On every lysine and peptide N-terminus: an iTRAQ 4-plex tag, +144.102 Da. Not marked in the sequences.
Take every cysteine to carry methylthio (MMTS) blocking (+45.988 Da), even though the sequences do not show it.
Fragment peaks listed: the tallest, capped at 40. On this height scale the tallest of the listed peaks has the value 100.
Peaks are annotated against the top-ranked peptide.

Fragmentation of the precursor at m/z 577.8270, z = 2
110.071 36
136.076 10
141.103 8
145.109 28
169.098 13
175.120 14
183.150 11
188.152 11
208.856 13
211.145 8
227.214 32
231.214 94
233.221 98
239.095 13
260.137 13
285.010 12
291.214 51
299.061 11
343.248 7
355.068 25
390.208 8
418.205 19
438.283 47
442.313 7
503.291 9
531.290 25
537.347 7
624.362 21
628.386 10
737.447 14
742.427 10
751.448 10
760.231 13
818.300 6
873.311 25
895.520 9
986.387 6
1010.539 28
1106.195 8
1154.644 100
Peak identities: 291.214 -> y1, 438.283 -> y2, 624.362 -> y3, 737.447 -> y4, 895.520 -> y6, 260.137 -> b1, 418.205 -> b3, 531.290 -> b4, 390.208 -> a3, 503.291 -> a4, 1154.644 -> parent, 145.109 -> tag ion
Peptide: DSALWFK
Certainty: 0.99
Theoretical neutral mass: 1153.6375 Da
Cleavages seen: 5 of 6
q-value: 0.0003
Residues the ladder does not order: S2-A3

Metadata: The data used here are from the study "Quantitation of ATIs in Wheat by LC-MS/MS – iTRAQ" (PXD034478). Organisms in this study: Triticum aestivum and Triticum turgidum subsp. durum. Sample conditions: material: wholemeal flour (grain); extract: total extractable protein (50% 1-propanol, Tris-HCl, DTT), tryptic peptides; itraq mix: control cultivar (114, 116) and ATI-silenced line (115, 117). The peptides come from proteins digested with trypsin. The instrument used was Q Exactive HF.